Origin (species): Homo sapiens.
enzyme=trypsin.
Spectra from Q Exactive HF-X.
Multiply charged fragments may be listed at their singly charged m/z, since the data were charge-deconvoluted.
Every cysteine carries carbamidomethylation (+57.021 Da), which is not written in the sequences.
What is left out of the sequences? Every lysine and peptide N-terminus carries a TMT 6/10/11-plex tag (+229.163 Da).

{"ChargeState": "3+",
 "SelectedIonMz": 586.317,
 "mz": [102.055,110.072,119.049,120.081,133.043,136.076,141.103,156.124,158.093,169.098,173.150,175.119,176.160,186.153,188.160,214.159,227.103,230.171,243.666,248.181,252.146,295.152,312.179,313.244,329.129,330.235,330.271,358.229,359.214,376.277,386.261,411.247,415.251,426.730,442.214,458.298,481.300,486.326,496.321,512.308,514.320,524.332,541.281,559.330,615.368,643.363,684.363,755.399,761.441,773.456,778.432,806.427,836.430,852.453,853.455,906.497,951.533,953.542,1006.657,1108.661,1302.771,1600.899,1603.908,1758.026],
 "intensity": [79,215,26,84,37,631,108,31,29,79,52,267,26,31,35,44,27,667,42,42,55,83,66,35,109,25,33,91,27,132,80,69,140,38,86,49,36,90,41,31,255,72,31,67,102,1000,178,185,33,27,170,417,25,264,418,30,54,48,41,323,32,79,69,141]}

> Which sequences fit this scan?
QGVEYVPACLVHR
ID confidence: 99%

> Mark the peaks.
- 102.055: Imm-E
- 110.072: Imm-H
- 133.043: Imm-C(cam)
- 136.076: Imm-Y
- 141.103: int(PA-CO)
- 158.093: y(1)-NH3
- 169.098: int(PA)
- 175.119: y(1)
- 230.171: intact tag
- 295.152: y(2)-NH3
- 312.179: y(2)
- 329.129: int(PAC)
- 330.235: a(1)
- 358.229: b(1)
- 411.247: y(3)
- 415.251: b(2)
- 426.730: y(7) 2+
- 442.214: int(PACL)
- 486.326: a(3)
- 514.320: b(3)
- 524.332: y(4)
- 541.281: int(PACLV)
- 615.368: a(4)
- 643.363: b(4)
- 684.363: y(5)
- 755.399: y(6)
- 778.432: a(5)
- 806.427: b(5)
- 852.453: y(7)

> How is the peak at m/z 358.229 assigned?
m/z 358.229 represents b(1), namely the first residue (Q), charge 1+.

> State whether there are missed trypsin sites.
None were missed.

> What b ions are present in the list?
b1, b2, b3, b4 and b5.